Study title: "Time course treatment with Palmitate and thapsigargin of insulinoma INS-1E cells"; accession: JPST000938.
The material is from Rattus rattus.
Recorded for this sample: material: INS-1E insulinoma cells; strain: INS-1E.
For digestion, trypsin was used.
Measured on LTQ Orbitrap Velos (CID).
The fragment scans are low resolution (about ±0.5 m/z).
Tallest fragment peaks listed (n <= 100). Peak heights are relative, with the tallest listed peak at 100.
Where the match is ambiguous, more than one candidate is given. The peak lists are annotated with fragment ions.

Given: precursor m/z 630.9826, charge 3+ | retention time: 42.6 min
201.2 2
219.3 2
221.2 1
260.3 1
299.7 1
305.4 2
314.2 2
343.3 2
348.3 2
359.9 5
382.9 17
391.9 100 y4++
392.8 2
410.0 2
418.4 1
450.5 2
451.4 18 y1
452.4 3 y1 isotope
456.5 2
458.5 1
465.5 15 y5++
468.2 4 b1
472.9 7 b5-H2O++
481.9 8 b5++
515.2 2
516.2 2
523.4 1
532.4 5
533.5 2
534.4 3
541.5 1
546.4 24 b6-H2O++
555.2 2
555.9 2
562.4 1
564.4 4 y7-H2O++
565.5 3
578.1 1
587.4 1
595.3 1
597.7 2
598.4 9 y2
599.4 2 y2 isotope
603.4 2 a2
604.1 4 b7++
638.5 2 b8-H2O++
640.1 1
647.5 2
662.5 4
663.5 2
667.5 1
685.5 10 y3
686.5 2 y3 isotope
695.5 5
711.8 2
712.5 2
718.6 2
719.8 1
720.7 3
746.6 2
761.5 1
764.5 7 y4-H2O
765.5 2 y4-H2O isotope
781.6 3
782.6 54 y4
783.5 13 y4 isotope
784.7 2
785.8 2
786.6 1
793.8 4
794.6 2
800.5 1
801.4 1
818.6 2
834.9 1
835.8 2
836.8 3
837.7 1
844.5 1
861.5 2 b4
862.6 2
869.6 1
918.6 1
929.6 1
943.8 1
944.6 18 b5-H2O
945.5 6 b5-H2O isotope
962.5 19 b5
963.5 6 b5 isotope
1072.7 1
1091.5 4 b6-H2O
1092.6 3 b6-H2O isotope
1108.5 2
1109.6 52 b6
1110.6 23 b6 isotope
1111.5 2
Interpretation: (itraq8)-YYDDTFPSM(ox)K(itraq8) - near certain
Modifications: an iTRAQ 8-plex tag on the N-terminus, oxidation on M9 and an iTRAQ 8-plex tag on K10 | Calculated mass: 1889.9331 Da | Share of listed intensity explained: 75% | Bond coverage: 7 of 9 | Neutral mass: 1889.926 Da | Residues whose order the peaks leave open: Y2-D4